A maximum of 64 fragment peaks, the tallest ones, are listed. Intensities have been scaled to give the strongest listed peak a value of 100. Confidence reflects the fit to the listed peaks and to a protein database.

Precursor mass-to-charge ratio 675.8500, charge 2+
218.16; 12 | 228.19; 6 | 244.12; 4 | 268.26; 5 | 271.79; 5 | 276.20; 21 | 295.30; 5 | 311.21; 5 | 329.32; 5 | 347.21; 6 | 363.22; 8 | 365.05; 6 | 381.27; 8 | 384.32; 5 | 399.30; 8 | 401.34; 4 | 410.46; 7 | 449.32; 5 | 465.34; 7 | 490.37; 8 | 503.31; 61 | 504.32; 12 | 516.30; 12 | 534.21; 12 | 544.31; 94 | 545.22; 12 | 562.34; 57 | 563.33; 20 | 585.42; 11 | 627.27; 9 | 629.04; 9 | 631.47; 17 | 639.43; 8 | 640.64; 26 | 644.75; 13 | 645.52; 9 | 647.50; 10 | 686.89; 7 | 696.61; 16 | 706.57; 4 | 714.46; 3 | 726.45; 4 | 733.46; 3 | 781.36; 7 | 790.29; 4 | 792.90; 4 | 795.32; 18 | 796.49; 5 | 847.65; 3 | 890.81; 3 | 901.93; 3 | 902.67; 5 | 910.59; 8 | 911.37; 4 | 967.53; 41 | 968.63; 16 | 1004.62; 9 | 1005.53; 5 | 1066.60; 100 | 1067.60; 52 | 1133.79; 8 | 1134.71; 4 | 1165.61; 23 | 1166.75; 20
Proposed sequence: (cam)-KVVGDVAYDEAK
Match probability: 55%
Could also be: K(cam)VVGDVAYDEAK, probability 30%
From protein: C-1-tetrahydrofolate synthase, cytoplasmic (MTHFD1, P11586) | Position in protein: 251-262 | Observed mass: 1349.685 Da
Annotation (top candidate): y2+ (218.16); b2-NH3+ (268.26); y3-H2O+ (329.32); y3+ (347.21); b3+ (384.32); b7+ (726.45); y7+ (795.32); y7+ M+1 (796.49); y8+ (910.59); y9+ (967.53); y9+ M+1 (968.63); b9+ (1004.62); b9+ M+1 (1005.53); y10+ (1066.60); y10+ M+1 (1067.60); y11+ (1165.61); y11+ M+1 (1166.75)

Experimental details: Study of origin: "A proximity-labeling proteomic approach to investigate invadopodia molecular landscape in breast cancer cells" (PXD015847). The sample material stems from Homo sapiens. Recorded for this sample: strain: MDA-MB-231; material: cells; extract: avidin pulldown of biotinylated proteins. For digestion, trypsin was used. Spectrometer: LTQ Orbitrap Velos. The fragment scans are low resolution (about ±0.5 m/z).